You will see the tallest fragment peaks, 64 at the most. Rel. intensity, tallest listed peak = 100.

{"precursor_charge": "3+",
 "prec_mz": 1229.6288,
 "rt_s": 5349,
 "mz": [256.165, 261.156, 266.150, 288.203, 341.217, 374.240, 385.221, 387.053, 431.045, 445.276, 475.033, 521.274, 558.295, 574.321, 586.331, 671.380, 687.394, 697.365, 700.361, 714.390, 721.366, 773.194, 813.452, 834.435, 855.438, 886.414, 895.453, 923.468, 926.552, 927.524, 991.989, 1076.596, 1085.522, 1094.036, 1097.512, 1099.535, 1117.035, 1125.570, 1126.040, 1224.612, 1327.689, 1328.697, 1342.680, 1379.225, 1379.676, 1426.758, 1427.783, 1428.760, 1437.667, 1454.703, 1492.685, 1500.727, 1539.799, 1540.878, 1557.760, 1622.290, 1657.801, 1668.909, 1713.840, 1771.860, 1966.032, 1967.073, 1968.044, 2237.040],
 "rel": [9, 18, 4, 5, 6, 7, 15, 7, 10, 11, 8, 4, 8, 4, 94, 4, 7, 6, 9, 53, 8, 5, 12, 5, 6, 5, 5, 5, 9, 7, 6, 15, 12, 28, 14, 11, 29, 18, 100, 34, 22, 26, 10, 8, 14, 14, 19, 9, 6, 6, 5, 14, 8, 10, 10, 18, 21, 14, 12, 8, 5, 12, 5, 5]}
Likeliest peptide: RLDQVEQELNELRETEGGTVLTATTSELEAINK (confidence 90%)
Mods: none | Elemental formula: C154H260N44O60 | Theoretical neutral mass: 3685.8646 Da | Precursor error: -0.0 ppm | Matched intensity: 12% | Backbone bonds with an ion: 8 of 32 | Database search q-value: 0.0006 | Protein: Structural maintenance of chromosomes protein 3 (Smc3, Q9CW03) | Observed mass: 3685.865 Da
Fragment ions:
| m/z | ion |
|---|---|
| 261.156 | y2+ |
| 374.240 | y3+ |
| 385.221 | b3+ |
| 445.276 | y4+ |
| 574.321 | y5+ |
| 687.394 | y6+ |
| 991.989 | b16++ |
| 1099.535 | b19++ |
| 1500.727 | b27++ |
| 1713.840 | b31++ |

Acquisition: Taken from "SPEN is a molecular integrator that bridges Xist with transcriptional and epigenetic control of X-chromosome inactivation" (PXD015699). Derived from Mus musculus. Conditions of this sample: material: nuclear extract; extract: GFP-trap immunoprecipitate. The enzyme used for digestion was trypsin. Spectra were acquired by HCD fragmentation; the instrument was Q Exactive HF-X.